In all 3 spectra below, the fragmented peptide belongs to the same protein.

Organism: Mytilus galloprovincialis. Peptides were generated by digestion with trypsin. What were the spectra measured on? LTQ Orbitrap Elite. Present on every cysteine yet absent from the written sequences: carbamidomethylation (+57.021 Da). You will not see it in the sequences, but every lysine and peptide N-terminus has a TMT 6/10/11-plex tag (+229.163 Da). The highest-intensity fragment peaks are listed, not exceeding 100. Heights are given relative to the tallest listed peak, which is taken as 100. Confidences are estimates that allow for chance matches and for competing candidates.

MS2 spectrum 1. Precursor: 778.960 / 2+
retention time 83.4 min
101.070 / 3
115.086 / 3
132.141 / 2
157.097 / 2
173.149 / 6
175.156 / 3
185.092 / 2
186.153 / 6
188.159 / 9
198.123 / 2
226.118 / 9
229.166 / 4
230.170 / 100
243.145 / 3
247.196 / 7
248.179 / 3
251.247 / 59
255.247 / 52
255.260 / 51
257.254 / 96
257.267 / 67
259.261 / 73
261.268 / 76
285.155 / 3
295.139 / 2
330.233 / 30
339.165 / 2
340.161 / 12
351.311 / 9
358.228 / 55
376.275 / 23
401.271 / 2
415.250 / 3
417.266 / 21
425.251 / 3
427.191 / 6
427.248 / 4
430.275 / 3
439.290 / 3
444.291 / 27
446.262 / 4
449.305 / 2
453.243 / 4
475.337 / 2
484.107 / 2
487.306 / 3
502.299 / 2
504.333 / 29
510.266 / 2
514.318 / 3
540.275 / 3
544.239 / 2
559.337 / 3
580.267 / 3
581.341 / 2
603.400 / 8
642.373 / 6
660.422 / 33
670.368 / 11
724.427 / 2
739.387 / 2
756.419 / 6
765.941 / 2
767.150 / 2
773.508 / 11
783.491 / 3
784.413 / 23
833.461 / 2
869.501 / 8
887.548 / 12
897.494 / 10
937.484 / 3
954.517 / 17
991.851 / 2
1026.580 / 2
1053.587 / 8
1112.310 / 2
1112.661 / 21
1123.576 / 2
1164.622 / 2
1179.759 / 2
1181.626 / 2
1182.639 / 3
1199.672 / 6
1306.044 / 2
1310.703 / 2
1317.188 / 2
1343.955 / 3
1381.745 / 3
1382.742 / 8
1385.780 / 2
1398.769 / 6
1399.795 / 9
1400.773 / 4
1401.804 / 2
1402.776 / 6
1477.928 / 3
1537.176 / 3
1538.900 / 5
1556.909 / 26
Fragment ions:
* 230.170 = whole tag
* 358.228 = b1
* 660.422 = y4
* 330.233 = a1
* 504.333 = y2
* 1556.909 = p
* 376.275 = y1
* 784.413 = b5
* 1112.661 = y8
* 417.266 = a2
* 954.517 = b7
* 340.161 = PQN internal
* 887.548 = y6
* 773.508 = y5
* 670.368 = b4
* 897.494 = b6
* 1053.587 = b8
* 603.400 = y3
* 869.501 = a6
* 642.373 = a4
* 756.419 = a5
* 427.191 = SPQN internal
* 427.248 = b2-H2O
* 453.243 = PQNL internal
* 487.306 = y2-NH3
* 514.318 = a3
* 101.070 = Imm-Q
* 937.484 = b7-NH3
* 285.155 = NLG internal
* 510.266 = PQNLG internal
* 1164.622 = b9-NH3
ID: QSPQNLGVQK, very strong

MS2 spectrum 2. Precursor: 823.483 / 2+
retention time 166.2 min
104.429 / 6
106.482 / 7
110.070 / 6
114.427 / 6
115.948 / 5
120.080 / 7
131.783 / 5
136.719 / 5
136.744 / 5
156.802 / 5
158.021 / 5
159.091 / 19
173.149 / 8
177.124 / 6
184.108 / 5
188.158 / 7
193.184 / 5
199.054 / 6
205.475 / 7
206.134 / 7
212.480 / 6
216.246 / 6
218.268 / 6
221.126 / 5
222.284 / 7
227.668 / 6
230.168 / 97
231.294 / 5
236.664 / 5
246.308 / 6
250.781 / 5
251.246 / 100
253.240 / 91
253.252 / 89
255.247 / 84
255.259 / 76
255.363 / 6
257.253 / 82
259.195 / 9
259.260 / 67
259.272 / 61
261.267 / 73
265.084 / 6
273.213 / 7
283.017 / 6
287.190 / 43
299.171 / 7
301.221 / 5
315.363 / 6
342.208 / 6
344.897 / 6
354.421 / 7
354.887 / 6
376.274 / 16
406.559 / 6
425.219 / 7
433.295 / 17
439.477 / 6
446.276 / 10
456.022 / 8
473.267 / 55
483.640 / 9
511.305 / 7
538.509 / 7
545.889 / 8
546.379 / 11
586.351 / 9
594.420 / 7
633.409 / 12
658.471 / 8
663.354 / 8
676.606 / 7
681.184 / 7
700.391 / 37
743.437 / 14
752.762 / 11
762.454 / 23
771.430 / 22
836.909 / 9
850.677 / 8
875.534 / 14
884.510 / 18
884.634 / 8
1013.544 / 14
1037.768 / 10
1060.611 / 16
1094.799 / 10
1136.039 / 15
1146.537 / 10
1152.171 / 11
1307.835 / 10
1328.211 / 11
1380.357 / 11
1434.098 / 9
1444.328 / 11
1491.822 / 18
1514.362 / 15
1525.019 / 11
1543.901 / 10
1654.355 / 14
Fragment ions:
* 230.168 = whole tag
* 473.267 = b2
* 287.190 = b1
* 700.391 = b4
* 762.454 = y5
* 771.430 = b5
* 159.091 = Imm-W
* 884.510 = b6
* 433.295 = y2
* 1060.611 = y8
* 376.274 = y1
* 743.437 = a5
* 875.534 = y6
* 1013.544 = b7
* 633.409 = y4
* 546.379 = y3
* 259.195 = a1
* 586.351 = b3
ID: GWINAIESLGK, very strong

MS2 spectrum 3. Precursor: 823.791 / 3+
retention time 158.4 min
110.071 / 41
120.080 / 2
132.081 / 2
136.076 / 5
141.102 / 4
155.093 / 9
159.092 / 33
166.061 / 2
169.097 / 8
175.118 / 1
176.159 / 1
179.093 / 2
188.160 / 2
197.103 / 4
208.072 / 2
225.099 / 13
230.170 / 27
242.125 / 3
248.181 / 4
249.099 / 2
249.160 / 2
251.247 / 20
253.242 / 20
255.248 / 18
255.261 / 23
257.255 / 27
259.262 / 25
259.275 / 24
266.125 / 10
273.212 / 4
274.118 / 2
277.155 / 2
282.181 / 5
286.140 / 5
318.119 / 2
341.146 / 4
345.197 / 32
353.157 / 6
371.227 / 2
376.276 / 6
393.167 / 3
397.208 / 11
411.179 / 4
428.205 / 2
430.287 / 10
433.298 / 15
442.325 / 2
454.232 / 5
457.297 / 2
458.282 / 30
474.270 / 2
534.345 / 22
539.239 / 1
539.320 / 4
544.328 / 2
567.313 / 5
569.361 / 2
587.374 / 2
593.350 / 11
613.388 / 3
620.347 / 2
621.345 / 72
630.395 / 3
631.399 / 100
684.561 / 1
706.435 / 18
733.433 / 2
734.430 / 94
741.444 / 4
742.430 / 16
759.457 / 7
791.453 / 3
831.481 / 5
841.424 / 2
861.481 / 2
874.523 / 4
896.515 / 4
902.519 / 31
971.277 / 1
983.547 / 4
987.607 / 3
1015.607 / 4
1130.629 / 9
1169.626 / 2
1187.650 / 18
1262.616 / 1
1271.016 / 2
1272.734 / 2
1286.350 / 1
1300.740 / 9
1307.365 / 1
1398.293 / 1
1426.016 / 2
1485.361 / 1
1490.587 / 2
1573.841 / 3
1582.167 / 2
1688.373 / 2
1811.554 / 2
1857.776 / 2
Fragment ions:
* 631.399 = y4
* 734.430 = b4
* 621.345 = b3
* 110.071 = Imm-H
* 159.092 = Imm-W
* 345.197 = b1
* 902.519 = b6
* 458.282 = b2
* 230.170 = whole tag
* 534.345 = y3
* 706.435 = a4
* 1187.650 = b9
* 742.430 = y5-NH3
* 433.298 = y2
* 225.099 = SH internal
* 593.350 = a3
* 397.208 = PAID internal
* 430.287 = a2
* 266.125 = HQ internal
* 1130.629 = b8
* 1300.740 = b10
* 169.097 = PA internal
* 759.457 = y5
* 376.276 = y1
* 353.157 = SHQ internal
* 567.313 = PAIDGI internal
* 831.481 = b5
* 454.232 = PAIDG internal
* 136.076 = Imm-Y
* 282.181 = LPA internal
* 286.140 = IDG internal
* 896.515 = y6
* 1015.607 = b7
* 197.103 = SH-CO internal
* 983.547 = y7
* 741.444 = y5-H2O
* 141.102 = PA-CO internal
* 874.523 = a6
* 411.179 = WSH internal
* 613.388 = y4-H2O
* 1573.841 = b12
* 393.167 = WSH-H2O internal
* 987.607 = a7
* 277.155 = IY internal
* 1272.734 = a10
* 1169.626 = y8
* 371.227 = y5-H2O 2+
* 249.160 = IY-CO internal
* 274.118 = WS internal
* 539.239 = WSHQ internal
ID: DIYLPAIDGIWSHQPTGK, very strong

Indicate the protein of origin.
Family 31 glucosidase KIAA1161 (MGAL_10B063783, A0A8B6H031).

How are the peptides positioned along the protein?
QSPQNLGVQK (40-49), GWINAIESLGK (505-515), DIYLPAIDGIWSHQPTGK (679-696).

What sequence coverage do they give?
5% coverage, from 39 of 723 residues.